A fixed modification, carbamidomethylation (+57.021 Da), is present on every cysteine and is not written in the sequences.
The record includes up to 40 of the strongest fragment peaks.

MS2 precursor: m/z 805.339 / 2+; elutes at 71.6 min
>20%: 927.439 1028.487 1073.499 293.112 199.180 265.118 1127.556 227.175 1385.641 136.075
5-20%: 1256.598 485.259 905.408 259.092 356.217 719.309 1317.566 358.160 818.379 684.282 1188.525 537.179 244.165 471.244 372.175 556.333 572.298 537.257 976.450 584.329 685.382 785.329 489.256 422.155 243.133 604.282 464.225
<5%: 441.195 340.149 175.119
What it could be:
#1 YEEDPASVDDQWR [almost certain]
Modified residues: none
Molecular formula: C69H96N18O27
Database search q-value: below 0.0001
Observed mass: 1608.663 Da
Ion assignments:
- y9, 1073.499
- b2, 293.112
- a2, 265.118
- Imm-Y, 136.075
- y7, 905.408
- y5, 719.309
- y11, 1317.566
- y6, 818.379
- y10, 1188.525
- b4, 537.179
- y3-H2O, 471.244
- y9(2+), 537.257
- y8, 976.450
- y3, 489.256
- b3, 422.155
- y4, 604.282
- y1, 175.119

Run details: The peptides come from proteins digested with trypsin. Instrument and fragmentation method: Orbitrap Exploris 480, HCD.